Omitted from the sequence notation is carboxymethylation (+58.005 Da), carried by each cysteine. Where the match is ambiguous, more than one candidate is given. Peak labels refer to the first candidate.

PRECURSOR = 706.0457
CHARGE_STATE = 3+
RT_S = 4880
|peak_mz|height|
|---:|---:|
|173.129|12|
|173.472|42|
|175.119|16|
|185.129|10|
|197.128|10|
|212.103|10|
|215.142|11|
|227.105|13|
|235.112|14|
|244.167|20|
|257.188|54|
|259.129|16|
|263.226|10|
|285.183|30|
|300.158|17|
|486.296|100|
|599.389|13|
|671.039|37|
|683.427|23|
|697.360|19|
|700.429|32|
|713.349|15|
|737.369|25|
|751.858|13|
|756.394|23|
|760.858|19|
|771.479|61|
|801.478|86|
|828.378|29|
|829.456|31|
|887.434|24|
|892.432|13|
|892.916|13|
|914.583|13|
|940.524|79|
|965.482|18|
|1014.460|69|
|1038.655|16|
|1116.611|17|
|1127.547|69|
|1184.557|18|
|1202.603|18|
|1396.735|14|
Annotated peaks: 486.30 -> y4, 700.43 -> y6, 801.48 -> y7, 756.39 -> b8, 887.43 -> b9
Assignment: LKGSAPSDMLDSLTTIPELK (0.90)
Molecular formula: C92H158N22O32S; Precursor mass error: +0.9 ppm; Explained intensity: 22%; Bonds covered: 5 of 19; Protein: Fermitin family homolog 3 (Fermt3, Q8K1B8); Position in protein: 334-353; Taxon: Mus musculus

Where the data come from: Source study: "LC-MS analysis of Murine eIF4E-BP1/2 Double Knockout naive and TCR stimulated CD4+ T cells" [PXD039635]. The specimen is from Mus musculus. Sorted naive CD4+ T cells lysed in RIPA, run into a stacking gel band, reduced, alkylated, trypsin digested; nanoLC (C18, 3 h gradient) on Orbitrap Fusion, HCD. Experimental condition: material: CD4+ T cells. Enzyme used for proteolysis: trypsin. Analysis was carried out on Orbitrap Fusion.